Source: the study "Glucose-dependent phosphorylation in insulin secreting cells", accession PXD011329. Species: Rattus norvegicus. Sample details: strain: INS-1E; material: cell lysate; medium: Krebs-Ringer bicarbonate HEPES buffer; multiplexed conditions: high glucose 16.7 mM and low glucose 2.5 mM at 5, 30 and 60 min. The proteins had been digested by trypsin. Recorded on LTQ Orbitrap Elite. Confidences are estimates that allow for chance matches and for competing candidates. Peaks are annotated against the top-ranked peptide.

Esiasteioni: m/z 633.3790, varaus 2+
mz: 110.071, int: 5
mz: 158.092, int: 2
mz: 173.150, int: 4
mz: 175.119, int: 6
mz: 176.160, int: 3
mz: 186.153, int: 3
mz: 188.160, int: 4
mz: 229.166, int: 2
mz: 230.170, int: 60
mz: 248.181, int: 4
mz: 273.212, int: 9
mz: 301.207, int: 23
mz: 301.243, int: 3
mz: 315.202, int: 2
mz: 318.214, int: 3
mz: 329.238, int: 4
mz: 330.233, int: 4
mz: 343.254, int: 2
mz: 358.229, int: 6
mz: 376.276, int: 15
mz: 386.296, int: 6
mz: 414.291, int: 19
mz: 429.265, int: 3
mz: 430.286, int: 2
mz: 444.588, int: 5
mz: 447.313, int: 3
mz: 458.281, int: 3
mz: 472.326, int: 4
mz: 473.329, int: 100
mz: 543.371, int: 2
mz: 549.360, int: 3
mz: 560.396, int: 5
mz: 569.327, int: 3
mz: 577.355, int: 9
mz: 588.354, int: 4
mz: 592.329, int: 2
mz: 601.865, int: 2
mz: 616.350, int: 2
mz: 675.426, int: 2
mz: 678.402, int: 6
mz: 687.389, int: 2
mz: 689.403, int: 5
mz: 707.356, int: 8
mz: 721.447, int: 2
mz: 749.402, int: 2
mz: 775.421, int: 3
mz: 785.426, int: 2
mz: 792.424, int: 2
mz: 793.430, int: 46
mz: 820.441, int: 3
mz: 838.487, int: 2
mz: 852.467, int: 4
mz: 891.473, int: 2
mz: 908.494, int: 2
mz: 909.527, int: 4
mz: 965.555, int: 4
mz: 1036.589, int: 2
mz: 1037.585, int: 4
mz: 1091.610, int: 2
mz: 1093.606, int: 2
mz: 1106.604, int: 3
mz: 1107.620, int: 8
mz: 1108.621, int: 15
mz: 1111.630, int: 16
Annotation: intact tag (230.170) | a1 (273.212) | b1 (301.207) | y1 (376.276) | a2 (386.296) | b2 (414.291) | y2 (473.329) | a3 (549.360) | b3 (577.355) | y3 (588.354) | b4 (678.402) | y4 (689.403) | b5-H2O (775.421) | b5 (793.430) | y5 (852.467) | y6 (965.555)
Candidate: [+229.1629]-ALYTN[+0.9840]PK[+229.1629]
Confidence: firm
Other possibilities: -
Modified residues: a TMT 6/10/11-plex tag on the N-terminus, deamidation on N5 and a TMT 6/10/11-plex tag on K7 | Chemical formula: C53[13C]8H98N10[15N]2O16 | Calculated mass: 1264.7433 Da | Precursor mass error: +0.1 ppm | Bond coverage: 6 of 6 | Neutral mass: 1264.743 Da